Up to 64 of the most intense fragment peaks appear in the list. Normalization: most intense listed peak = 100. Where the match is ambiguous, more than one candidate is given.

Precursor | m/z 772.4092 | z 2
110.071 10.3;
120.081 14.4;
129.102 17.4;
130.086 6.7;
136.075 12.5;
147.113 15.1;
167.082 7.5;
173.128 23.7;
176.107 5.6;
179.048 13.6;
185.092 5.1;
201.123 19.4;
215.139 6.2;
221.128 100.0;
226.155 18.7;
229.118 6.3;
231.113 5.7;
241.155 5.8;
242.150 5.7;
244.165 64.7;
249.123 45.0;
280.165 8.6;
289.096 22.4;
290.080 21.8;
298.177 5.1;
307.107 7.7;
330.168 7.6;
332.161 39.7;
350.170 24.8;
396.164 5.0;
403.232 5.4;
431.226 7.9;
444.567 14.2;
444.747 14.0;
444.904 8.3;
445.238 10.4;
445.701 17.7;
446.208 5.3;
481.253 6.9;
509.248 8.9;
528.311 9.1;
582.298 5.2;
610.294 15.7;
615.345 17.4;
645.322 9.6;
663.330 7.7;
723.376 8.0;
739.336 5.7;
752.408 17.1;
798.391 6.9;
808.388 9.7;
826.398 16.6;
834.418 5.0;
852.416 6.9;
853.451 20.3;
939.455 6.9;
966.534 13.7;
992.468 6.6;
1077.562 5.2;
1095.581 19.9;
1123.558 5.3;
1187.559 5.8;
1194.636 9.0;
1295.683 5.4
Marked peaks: y1 (147.113), y2 (244.165), y5 (528.311), y6 (615.345), y7 (752.408), y8 (853.451), y9 (966.534), y10 (1095.581), y11 (1194.636), y12 (1295.683), b2 (249.123), b3 (350.170), b11 (1187.559), y1-H2O (129.102), y1-NH3 (130.086), y2-H2O (226.155), y10-H2O (1077.562), b2-H2O (231.113), b3-H2O (332.161), b4-H2O (431.226), a2 (221.128), internal TV-CO (173.128), internal TV (201.123), internal LT (215.139), internal VE (229.118), internal HSGN (396.164), H immonium (110.071), F immonium (120.081)
Proposed peptide: TFTVELTHSGNLPK
ID confidence: 99%
Theoretical neutral mass: 1542.8042 Da | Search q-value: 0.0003 | Observed mass: 1542.804 Da | Order taken from the database: T1-F2, G10-N11

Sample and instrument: The protein sample was treated with trypsin for digestion. MS instrument: Q Exactive | fragmentation: HCD.